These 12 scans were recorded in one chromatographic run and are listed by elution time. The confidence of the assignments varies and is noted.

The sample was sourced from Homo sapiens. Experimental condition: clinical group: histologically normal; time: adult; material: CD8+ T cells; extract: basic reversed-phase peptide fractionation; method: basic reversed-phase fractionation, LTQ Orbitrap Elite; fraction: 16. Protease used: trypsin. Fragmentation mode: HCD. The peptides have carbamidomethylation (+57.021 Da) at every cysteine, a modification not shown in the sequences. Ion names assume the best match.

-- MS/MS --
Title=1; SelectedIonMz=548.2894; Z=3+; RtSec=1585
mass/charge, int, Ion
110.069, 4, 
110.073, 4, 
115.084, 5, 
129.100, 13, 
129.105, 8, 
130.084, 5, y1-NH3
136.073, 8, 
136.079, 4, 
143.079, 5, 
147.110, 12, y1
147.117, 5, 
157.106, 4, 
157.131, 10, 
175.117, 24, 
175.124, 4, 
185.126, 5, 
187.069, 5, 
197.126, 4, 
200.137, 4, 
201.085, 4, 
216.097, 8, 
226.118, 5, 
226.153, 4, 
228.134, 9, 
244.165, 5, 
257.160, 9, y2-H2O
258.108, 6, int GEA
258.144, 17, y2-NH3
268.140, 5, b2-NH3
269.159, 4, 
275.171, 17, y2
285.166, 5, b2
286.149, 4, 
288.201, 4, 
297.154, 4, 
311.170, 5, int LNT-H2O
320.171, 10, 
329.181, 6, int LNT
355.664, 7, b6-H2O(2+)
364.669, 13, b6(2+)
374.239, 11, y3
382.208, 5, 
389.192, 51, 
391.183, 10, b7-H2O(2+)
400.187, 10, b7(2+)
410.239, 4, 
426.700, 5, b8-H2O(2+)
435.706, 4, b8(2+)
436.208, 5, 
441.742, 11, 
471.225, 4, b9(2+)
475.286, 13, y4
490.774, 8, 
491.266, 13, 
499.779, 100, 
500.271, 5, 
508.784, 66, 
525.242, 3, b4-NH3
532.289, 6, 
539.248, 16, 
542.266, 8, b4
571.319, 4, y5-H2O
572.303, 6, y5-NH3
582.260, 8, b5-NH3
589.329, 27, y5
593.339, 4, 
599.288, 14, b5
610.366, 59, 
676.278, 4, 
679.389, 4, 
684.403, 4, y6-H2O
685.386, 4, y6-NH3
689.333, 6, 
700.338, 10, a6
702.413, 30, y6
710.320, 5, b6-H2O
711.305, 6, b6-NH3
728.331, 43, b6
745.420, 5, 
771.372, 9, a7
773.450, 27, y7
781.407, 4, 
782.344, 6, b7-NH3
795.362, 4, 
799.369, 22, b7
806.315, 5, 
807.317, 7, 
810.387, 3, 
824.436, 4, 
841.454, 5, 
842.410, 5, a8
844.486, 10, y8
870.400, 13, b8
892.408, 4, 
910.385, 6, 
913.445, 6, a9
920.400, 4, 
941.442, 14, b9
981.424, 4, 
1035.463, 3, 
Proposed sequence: QRQEGEAAALNTVQK
Assignment confidence: 0.99

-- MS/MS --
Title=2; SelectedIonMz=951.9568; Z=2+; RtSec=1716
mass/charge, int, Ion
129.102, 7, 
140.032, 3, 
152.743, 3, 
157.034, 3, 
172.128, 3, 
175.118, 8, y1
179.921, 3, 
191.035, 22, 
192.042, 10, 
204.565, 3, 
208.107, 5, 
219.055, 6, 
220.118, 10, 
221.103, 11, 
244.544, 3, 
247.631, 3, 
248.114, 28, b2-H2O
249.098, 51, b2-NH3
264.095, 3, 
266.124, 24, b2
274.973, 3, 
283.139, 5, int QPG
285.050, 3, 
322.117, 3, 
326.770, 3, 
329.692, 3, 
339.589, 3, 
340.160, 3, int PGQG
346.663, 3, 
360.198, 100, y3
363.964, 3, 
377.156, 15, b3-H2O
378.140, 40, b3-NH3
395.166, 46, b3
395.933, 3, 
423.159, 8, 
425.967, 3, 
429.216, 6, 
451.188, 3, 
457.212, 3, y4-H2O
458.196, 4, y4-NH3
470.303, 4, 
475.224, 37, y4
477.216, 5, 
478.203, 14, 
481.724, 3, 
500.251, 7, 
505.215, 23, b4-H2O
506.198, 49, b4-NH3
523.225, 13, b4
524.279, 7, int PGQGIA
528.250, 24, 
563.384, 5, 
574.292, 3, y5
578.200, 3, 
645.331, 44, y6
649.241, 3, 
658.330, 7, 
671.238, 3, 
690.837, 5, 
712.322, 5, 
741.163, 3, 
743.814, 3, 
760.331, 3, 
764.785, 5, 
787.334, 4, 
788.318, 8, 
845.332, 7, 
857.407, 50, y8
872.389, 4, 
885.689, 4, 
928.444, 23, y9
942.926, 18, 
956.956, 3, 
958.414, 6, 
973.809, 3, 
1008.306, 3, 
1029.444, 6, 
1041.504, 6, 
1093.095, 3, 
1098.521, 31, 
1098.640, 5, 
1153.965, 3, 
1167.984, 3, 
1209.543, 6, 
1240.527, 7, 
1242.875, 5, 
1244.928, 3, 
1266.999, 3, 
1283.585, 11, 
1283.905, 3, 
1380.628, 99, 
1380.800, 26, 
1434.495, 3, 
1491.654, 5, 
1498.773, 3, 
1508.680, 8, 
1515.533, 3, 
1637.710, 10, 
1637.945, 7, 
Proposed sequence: QHEQPGQGIAPDAVN(+0.98)GQR
Assignment confidence: 0.99

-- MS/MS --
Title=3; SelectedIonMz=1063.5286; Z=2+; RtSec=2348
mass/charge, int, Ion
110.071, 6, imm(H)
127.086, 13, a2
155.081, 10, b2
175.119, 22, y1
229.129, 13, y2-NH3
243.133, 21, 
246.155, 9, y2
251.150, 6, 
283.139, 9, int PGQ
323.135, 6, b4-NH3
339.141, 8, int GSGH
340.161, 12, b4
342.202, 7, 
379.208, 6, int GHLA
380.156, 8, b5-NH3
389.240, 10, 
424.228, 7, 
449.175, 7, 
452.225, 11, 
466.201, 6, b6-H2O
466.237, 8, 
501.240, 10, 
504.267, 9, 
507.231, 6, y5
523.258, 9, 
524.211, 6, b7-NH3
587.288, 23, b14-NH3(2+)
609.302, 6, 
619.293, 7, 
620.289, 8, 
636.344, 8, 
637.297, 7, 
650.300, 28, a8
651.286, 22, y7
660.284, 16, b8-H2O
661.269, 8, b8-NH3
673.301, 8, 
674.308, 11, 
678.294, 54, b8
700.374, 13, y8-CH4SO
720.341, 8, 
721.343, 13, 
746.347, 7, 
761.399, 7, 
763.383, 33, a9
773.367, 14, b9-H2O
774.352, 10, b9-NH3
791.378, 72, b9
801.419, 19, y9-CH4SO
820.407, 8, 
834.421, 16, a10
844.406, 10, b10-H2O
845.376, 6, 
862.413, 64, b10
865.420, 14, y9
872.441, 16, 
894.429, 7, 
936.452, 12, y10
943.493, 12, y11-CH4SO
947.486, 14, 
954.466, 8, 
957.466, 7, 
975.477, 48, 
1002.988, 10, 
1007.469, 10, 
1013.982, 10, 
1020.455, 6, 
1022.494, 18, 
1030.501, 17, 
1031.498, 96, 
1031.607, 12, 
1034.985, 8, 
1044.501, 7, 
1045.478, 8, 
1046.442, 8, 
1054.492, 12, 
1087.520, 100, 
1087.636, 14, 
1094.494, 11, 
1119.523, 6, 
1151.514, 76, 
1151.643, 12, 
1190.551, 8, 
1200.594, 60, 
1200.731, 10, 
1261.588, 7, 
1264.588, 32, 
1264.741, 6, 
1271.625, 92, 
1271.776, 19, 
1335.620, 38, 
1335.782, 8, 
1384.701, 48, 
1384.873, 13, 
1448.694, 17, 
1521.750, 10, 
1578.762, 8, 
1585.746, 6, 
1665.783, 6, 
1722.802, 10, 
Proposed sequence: GPGQGSGHLAIGSAATLGSGGM(+15.99)AR
Assignment confidence: 0.90

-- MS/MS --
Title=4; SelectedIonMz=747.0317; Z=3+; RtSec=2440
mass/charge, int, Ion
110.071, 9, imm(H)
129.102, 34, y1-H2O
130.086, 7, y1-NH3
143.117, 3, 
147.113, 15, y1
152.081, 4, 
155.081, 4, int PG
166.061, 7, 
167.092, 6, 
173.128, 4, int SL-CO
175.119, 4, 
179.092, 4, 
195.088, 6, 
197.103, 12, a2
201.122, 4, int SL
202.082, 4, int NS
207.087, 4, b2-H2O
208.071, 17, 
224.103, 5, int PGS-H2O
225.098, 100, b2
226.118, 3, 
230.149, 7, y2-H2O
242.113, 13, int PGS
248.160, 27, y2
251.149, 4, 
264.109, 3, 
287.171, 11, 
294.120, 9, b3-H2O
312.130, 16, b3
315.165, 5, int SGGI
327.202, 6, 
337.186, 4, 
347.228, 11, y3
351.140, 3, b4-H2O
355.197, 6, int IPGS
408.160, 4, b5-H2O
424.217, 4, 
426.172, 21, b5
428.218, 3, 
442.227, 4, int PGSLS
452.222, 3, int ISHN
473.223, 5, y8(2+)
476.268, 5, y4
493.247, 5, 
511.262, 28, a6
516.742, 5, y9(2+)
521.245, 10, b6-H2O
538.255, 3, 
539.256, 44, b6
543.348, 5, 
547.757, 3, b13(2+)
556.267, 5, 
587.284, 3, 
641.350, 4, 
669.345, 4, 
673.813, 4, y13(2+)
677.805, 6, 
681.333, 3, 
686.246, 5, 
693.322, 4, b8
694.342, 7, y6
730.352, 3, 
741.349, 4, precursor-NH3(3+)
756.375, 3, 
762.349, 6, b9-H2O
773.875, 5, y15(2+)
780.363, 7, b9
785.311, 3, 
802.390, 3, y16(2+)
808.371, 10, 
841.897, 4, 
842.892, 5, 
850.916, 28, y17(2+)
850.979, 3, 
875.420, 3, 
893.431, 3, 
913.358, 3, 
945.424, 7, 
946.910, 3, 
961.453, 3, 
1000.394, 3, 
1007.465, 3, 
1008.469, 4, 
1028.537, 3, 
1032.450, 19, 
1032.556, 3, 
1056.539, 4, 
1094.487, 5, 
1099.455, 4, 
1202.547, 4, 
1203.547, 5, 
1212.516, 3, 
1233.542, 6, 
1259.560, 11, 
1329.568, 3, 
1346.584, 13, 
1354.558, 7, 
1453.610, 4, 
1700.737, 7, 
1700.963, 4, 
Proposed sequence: SHSGGIPGSLSGGISHNSMEVTK
Assignment confidence: 0.99

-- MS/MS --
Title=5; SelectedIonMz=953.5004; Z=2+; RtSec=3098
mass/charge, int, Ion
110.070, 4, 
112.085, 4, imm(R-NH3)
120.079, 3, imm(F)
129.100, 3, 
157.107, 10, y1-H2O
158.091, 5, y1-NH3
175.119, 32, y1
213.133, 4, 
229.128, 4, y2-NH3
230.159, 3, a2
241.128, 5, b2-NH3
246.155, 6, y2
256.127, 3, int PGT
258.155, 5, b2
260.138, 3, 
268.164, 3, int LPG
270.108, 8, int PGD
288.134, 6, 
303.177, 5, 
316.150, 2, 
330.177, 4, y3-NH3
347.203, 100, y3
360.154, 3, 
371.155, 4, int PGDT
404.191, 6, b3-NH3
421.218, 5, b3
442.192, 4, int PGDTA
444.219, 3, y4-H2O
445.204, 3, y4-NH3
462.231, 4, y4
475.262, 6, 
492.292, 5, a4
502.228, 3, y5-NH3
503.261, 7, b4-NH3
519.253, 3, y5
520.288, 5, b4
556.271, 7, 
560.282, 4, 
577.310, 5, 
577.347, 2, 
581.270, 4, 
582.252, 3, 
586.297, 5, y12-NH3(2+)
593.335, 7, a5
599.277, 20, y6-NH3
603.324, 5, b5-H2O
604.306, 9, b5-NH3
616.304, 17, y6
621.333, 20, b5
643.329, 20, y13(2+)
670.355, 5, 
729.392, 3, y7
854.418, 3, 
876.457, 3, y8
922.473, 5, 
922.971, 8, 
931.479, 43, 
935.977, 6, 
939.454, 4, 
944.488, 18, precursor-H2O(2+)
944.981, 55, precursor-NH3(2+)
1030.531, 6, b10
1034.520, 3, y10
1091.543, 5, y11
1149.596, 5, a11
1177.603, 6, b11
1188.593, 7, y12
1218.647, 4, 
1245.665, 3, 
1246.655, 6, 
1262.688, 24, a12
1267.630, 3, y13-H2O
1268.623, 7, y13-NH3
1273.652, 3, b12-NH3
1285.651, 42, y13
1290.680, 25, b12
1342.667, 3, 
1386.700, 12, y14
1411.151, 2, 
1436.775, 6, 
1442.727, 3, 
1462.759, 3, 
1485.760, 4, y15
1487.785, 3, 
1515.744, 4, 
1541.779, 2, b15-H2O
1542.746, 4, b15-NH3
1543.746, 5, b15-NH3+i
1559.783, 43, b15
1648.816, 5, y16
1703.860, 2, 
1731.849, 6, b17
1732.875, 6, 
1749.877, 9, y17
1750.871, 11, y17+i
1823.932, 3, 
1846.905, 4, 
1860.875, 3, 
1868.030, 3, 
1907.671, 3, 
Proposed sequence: RTYVTPPGTGFLPGDTAR
Assignment confidence: 0.99

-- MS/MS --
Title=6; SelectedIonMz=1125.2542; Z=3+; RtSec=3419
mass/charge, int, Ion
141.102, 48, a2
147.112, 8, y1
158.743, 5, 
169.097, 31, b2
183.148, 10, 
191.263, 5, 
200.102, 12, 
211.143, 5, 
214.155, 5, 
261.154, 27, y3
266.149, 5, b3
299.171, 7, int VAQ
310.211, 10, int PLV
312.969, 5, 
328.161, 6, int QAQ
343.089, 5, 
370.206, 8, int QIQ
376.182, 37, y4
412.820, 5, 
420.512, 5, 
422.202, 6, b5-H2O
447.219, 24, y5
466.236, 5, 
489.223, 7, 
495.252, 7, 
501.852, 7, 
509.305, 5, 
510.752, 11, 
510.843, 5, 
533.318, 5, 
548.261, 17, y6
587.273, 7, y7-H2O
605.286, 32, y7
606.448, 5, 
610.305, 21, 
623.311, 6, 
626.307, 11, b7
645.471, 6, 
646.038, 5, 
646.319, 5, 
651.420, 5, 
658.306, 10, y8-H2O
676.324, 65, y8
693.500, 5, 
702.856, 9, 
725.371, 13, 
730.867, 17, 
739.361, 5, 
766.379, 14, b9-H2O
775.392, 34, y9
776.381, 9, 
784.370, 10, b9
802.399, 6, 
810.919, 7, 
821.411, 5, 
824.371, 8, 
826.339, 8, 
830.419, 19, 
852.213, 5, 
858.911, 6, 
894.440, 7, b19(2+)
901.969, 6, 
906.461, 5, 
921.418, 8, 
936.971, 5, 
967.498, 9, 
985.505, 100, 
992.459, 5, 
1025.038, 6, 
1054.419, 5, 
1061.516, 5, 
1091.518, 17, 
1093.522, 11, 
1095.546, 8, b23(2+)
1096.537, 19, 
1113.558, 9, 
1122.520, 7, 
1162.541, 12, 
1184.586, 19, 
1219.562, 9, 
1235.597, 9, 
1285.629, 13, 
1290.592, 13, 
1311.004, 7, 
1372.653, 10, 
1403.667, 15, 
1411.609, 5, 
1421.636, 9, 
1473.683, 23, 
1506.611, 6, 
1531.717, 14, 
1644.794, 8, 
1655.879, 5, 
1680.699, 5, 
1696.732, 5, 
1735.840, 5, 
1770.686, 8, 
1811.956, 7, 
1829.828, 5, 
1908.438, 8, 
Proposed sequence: APPSSSVTGAHVAQIQAQGITSTAQPLVAGTAN(+0.98)GGK
Assignment confidence: 0.90

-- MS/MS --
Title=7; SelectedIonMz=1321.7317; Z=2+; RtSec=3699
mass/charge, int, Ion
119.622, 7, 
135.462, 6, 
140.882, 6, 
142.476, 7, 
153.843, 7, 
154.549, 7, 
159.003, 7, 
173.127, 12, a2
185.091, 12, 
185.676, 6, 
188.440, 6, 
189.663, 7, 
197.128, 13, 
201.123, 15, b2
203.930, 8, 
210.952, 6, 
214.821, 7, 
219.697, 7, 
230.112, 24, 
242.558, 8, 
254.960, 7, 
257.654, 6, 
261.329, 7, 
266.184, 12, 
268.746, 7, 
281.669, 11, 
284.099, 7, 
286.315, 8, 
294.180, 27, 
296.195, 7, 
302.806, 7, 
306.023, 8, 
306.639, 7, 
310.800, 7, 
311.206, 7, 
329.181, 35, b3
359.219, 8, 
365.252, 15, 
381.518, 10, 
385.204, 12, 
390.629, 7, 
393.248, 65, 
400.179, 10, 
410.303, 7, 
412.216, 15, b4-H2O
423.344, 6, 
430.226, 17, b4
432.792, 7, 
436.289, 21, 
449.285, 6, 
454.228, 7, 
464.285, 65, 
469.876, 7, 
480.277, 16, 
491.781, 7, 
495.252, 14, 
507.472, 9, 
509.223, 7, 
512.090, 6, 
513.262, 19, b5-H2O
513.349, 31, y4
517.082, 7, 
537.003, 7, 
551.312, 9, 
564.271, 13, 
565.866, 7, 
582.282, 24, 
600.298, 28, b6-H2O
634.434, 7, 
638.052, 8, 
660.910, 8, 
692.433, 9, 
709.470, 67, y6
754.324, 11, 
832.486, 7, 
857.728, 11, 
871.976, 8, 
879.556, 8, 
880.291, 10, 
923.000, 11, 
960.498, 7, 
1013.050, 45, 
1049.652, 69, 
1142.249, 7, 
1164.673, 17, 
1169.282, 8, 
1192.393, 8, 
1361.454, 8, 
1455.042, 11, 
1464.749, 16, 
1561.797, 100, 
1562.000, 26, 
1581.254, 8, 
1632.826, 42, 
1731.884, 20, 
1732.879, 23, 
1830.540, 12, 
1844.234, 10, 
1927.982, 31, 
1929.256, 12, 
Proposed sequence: SLQTTSPPVVAPGNEN(+0.98)GLAVPVPLRK
Assignment confidence: 0.45
Alternative assignments: SLQTTSPPVVAPGN(+0.98)ENGLAVPVPLRK 0.10
These differ only in where the modification sits.

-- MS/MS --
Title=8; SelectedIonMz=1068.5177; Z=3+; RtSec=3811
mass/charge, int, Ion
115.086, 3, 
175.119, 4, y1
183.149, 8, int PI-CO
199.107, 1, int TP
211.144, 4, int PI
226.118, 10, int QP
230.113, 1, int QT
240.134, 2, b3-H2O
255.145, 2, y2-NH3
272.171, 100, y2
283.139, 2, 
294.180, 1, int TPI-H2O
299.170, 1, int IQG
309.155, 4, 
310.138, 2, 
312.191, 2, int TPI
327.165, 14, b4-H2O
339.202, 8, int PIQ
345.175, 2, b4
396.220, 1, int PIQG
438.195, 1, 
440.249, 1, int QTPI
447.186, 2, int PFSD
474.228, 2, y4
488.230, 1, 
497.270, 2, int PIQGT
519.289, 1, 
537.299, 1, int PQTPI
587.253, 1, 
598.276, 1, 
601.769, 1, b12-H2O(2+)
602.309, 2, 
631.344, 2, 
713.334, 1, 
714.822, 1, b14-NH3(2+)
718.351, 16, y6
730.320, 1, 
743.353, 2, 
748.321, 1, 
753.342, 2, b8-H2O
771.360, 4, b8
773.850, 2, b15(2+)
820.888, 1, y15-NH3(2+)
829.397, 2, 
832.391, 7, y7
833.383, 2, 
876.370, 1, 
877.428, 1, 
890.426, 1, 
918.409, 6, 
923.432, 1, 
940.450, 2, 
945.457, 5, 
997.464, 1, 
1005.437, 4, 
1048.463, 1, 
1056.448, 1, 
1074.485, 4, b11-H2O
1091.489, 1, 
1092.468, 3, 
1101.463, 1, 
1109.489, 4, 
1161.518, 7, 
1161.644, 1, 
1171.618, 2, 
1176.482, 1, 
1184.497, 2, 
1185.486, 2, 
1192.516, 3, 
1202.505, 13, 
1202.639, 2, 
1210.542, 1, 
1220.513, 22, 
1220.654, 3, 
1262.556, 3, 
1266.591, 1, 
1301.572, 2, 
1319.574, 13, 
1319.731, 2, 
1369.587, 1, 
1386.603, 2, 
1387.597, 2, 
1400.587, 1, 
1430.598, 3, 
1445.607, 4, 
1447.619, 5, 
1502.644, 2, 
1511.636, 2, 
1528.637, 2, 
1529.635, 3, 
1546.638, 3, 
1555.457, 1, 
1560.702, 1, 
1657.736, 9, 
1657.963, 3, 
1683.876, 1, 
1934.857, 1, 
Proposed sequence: GSLSTTSHFSSQPQTPIQGTSELNPFSDPR
Assignment confidence: 0.90

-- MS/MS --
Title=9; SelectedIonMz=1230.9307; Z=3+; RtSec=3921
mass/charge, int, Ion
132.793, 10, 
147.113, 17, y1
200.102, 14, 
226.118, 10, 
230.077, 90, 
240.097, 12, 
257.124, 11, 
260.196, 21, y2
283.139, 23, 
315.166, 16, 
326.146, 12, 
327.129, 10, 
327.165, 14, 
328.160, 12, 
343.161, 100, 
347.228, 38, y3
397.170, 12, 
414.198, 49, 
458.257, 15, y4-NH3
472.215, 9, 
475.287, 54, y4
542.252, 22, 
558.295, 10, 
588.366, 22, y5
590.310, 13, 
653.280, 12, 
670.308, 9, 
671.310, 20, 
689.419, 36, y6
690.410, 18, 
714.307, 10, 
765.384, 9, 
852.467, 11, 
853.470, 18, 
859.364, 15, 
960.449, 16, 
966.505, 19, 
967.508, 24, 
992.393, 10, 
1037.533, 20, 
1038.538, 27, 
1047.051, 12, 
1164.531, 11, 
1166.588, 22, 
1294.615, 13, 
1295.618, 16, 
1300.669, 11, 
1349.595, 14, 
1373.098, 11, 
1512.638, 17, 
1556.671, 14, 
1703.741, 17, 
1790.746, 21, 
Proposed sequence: QKRMYEQQRDNLAQQSFNMEQANYTIQSLK
Assignment confidence: 0.60

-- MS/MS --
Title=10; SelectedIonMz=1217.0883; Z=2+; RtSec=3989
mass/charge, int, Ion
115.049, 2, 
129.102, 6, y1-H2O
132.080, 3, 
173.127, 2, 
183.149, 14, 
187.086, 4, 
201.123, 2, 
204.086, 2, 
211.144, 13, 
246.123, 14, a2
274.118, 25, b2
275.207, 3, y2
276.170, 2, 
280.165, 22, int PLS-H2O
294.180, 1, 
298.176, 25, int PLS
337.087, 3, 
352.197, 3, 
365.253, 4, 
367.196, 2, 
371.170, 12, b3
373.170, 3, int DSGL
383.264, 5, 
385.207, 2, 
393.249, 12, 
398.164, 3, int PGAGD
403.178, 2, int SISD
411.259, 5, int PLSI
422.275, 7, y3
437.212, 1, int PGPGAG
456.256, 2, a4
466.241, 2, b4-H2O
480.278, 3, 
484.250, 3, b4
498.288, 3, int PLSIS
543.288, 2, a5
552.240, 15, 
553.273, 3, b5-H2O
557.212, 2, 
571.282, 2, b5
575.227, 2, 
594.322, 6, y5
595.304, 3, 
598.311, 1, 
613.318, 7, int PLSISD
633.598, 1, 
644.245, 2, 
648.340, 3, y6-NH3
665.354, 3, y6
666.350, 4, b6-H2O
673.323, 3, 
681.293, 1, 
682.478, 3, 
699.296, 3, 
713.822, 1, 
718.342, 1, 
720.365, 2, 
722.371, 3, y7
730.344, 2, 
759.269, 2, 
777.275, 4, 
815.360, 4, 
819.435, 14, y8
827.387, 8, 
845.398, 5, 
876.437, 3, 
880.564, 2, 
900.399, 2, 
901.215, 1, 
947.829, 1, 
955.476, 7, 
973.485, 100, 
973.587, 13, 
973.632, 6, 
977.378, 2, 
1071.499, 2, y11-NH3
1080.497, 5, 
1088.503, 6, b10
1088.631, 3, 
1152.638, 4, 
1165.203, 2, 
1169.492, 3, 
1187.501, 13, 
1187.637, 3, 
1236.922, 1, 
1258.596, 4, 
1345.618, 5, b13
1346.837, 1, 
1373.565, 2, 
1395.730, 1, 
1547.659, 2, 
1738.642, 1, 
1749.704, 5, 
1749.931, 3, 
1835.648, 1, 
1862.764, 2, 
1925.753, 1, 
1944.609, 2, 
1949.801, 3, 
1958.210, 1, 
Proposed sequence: SWPLSISDSDSGLDPGPGAGDFKK
Assignment confidence: 0.99

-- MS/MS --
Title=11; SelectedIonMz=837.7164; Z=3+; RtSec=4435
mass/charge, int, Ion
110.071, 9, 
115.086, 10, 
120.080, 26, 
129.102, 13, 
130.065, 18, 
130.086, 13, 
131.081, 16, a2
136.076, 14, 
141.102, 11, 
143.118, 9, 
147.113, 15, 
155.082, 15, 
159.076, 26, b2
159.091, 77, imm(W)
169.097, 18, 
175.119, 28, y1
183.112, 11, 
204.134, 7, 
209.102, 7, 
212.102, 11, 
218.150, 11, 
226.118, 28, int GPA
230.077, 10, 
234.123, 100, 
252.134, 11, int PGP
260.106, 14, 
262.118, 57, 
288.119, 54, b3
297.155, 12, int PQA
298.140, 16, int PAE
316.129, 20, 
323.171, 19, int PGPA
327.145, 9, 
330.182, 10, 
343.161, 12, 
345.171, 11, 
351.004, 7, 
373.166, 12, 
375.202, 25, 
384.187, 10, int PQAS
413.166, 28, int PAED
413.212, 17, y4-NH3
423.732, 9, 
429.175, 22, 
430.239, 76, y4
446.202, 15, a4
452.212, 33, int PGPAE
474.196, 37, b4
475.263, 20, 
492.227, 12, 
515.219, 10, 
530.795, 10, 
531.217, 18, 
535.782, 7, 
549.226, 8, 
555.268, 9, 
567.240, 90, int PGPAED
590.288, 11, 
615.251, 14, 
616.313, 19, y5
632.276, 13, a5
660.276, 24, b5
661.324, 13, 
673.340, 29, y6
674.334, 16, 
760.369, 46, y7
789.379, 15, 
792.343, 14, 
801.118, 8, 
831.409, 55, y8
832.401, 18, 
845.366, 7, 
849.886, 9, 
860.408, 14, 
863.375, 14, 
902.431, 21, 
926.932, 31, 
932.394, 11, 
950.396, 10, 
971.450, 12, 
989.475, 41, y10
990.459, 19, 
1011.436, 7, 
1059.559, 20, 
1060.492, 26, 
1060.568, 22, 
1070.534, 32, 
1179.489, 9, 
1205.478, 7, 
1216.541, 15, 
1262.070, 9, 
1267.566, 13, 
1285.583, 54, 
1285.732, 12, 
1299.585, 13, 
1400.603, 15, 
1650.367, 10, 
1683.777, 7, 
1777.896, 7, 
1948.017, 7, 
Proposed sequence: SAEWWPGPAEDPQASAASGWPSAR
Assignment confidence: 0.99

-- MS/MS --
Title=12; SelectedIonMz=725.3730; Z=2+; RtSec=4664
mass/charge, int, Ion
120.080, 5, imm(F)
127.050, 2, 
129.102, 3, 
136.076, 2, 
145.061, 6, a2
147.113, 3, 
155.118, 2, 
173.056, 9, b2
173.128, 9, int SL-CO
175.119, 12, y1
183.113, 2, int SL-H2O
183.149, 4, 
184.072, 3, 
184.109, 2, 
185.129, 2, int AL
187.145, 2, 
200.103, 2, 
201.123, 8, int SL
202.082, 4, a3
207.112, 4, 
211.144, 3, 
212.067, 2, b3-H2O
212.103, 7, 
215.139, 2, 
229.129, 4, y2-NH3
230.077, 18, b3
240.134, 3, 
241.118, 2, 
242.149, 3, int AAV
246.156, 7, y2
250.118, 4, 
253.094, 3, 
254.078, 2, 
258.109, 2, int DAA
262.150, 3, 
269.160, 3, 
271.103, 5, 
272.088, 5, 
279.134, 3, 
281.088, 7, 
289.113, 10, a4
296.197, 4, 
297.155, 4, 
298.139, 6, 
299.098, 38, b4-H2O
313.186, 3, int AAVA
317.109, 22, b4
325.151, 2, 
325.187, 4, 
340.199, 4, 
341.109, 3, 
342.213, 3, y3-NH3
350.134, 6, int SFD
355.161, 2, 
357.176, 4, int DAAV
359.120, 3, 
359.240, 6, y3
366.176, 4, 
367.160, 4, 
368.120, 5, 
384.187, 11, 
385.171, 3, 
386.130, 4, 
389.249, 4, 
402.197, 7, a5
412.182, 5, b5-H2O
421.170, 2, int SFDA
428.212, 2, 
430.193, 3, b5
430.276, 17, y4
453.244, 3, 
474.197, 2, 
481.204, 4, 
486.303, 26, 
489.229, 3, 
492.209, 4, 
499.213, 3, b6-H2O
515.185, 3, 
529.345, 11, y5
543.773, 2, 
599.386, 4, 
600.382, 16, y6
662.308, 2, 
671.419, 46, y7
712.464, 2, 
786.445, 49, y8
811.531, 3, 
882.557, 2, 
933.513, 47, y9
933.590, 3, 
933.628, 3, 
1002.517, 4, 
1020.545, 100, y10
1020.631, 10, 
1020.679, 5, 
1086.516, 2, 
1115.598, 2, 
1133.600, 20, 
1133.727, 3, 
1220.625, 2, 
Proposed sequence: N(+0.98)GGSLSFDAAVALAR
Assignment confidence: 0.99